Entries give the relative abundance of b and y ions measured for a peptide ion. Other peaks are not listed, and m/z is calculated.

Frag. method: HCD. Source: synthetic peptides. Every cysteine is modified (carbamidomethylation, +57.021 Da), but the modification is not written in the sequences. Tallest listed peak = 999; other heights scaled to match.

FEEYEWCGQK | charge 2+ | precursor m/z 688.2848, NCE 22
277.12|999 = b2
1099.45|967 = y8
970.41|602 = y7
678.30|491 = y5
406.16|460 = b3
807.35|412 = y6
492.22|254 = y4
332.19|190 = y3
698.27|159 = b5
569.22|127 = b4
147.11|95 = y1
550.23|95 = y8++
1228.49|79 = y9
1229.46|79 = b9
614.75|63 = y9++
884.35|63 = b6
1044.38|48 = b7
275.17|32 = y2

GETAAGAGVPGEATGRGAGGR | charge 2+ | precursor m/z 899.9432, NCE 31
806.91|999 = y19++
543.28|505 = y12++
1085.54|482 = y12
615.27|207 = b8
802.43|207 = y9
417.22|184 = y5
720.87|184 = y17++
714.34|172 = b9
756.39|172 = y18++
685.35|161 = y16++
175.12|115 = y1
621.32|115 = y14++
288.12|103 = b3
1241.63|103 = y14
1369.69|103 = y16
1624.77|103 = b20
558.25|80 = b7
592.81|80 = y13++
656.84|80 = y15++
1382.67|80 = b16
187.07|69 = b2
359.16|69 = b4
487.21|57 = b6
997.46|57 = b12
430.19|46 = b5
871.43|46 = y20++
289.16|34 = y3
988.49|34 = y11
1312.67|34 = y15
1440.73|34 = y17
1184.61|23 = y13

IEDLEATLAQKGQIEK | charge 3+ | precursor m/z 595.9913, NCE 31
772.42|999 = y14++
836.94|779 = y15++
243.13|519 = b2
358.16|490 = b3
901.51|480 = y8
658.36|420 = y12++
593.84|340 = y11++
574.32|250 = y5
1014.59|250 = y9
714.91|240 = y13++
1115.64|240 = y10
702.41|180 = y6
830.47|180 = y7
1186.68|180 = y11
276.16|170 = y2
558.32|170 = y10++
147.11|130 = y1
389.24|90 = y3
451.26|60 = y8++
507.80|60 = y9++
1315.72|60 = y12
517.30|30 = y4
471.24|10 = b4
1269.67|10 = b12
1397.73|10 = b13

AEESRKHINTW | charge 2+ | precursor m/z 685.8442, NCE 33
951.50|999 = b8
838.42|809 = b7
306.14|749 = y2
701.36|749 = b6
583.80|689 = b10++
533.27|649 = y4
201.09|420 = b2
476.25|400 = b8++
670.33|380 = y5
1065.54|370 = b9
205.10|300 = y1
585.80|260 = y9++
521.28|220 = y8++
573.26|210 = b5
1170.60|190 = y9
419.71|140 = b7++
420.19|140 = y3
1041.56|90 = y8
798.43|70 = y6
330.13|60 = b3
650.33|60 = y10++

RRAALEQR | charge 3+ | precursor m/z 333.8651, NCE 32
303.18|999 = y2
432.22|793 = y3
349.21|577 = b6++
175.12|525 = y1
545.30|381 = y4
284.69|340 = b5++
157.11|309 = b2++
422.24|258 = y7++
228.15|216 = b4++
687.38|185 = y6
413.24|165 = b7++
616.34|165 = y5
192.63|93 = b3++
455.28|62 = b4
697.41|41 = b6
568.37|21 = b5

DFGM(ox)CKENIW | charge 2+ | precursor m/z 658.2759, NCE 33
205.10|999 = y1
998.37|416 = b8
320.12|270 = b3
263.10|250 = b2
318.18|166 = y2
884.33|125 = b7
1111.45|125 = b9
467.16|104 = b4
499.69|83 = b8++
627.19|62 = b5
1053.45|62 = y8
442.67|42 = b7++
556.23|42 = b9++
689.36|42 = y5
755.29|42 = b6
996.43|42 = y7

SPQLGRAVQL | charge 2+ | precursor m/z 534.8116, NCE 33
643.39|999 = y6
756.47|899 = y7
884.53|639 = y8
491.30|350 = y9++
809.46|350 = b8
185.09|320 = b2
313.15|210 = b3
426.23|160 = b4
710.39|160 = b7
132.10|140 = y1
355.70|110 = b7++
260.16|100 = y2
937.52|100 = b9
469.26|70 = b9++
639.36|70 = b6
405.24|60 = b8++
320.18|40 = b6++
586.37|40 = y5
981.58|20 = y9
442.77|10 = y8++

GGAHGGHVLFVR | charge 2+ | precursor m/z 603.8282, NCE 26
511.29|999 = y9++
884.51|569 = y8
323.15|380 = b4
175.12|170 = y1
827.49|170 = y7
380.17|160 = b5
546.81|160 = y10++
534.34|150 = y4
274.19|120 = y2
421.26|120 = y3
633.41|120 = y5
673.32|100 = b8
437.19|90 = b6
770.47|80 = y6
574.25|70 = b7
575.32|70 = y11++
786.40|70 = b9
1032.54|70 = b11
442.76|50 = y8++
933.47|40 = b10
467.24|30 = b10++
516.77|30 = b11++
1021.57|30 = y9
186.09|10 = b3